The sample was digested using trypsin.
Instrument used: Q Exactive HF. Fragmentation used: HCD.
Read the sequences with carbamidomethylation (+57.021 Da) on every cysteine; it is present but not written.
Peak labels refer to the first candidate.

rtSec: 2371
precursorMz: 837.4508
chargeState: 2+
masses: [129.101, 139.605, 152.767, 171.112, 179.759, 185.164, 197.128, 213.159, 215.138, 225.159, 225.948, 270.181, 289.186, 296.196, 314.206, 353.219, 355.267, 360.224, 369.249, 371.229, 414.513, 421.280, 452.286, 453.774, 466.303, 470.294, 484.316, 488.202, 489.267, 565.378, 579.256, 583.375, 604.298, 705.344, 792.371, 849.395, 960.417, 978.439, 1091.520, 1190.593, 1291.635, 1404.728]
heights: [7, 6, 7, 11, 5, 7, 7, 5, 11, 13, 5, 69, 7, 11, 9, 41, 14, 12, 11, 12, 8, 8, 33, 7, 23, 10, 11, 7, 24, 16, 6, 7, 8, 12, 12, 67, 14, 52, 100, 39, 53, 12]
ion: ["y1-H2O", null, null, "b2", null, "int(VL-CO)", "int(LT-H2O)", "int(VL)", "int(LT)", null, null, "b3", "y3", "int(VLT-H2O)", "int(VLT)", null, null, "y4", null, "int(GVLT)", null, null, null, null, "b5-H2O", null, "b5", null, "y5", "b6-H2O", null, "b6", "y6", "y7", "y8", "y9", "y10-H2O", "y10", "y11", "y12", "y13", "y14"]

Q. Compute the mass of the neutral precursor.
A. Neutral mass: 1672.887 Da; formula: (m/z − 1.00728) × 2.

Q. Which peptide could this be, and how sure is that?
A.
1) IGVLTVLEGSTDEAAAK - very strong

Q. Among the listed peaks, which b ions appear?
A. b2, b3, b5 and b6.

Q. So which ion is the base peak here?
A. At m/z 1091.520: y11, corresponding to the last 11 residues (LEGSTDEAAAK), charge 1+.